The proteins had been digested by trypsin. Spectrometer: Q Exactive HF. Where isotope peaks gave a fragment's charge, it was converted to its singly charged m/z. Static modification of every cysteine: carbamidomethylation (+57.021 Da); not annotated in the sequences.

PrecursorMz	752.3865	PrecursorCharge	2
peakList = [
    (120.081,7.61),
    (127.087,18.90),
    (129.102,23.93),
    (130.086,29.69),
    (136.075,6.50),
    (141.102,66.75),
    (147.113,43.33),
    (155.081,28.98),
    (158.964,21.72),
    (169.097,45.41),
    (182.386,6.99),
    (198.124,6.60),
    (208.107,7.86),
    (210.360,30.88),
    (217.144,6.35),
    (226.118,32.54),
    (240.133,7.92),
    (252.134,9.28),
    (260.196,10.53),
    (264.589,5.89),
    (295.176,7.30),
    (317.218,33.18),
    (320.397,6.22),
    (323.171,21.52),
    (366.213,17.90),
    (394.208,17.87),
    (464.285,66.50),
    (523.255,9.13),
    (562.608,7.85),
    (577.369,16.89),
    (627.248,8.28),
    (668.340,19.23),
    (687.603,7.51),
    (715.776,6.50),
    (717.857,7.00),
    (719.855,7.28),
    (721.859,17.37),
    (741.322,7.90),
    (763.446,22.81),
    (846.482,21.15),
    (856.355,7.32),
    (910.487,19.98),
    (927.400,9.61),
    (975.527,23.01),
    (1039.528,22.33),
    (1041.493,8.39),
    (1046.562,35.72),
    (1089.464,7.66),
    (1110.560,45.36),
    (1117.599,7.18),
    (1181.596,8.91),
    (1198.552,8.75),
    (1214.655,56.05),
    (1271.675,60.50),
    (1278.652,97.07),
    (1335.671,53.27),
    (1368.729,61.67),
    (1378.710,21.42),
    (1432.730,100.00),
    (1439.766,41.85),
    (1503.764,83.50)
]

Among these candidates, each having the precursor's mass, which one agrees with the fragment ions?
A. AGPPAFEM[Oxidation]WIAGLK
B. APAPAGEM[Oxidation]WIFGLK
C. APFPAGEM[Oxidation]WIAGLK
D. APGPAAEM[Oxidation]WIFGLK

Answer D: APGPAAEM[Oxidation]WIFGLK. Tally of matched b and y ions: 10 for A, 15 for B, 7 for C and 20 for D.

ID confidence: almost certain, 99%
Explained peaks:
- F immonium, 120.081
- internal-PG-CO, 127.087
- y1-H2O, 129.102
- y1-NH3, 130.086
- a2, 141.102
- y1, 147.113
- internal-PG, 155.081
- b2, 169.097
- a3, 198.124
- b3-H2O, 208.107
- b3, 226.118
- internal-PAA, 240.133
- internal-PGP, 252.134
- y2, 260.196
- a4, 295.176
- y3, 317.218
- b4, 323.171
- a5, 366.213
- b5, 394.208
- y4, 464.285
- y5, 577.369
- y12++, 668.340
- b8, 741.322
- y6, 763.446
- y7-CH4SO, 846.482
- y7, 910.487
- b9, 927.400
- y8-CH4SO, 975.527
- y8, 1039.528
- y9-CH4SO, 1046.562
- y9, 1110.560
- y10-CH4SO, 1117.599
- y10, 1181.596
- y11-CH4SO, 1214.655
- y12-CH4SO, 1271.675
- y11, 1278.652
- y12, 1335.671
- y13-CH4SO, 1368.729
- y13, 1432.730
- precursor, 1503.764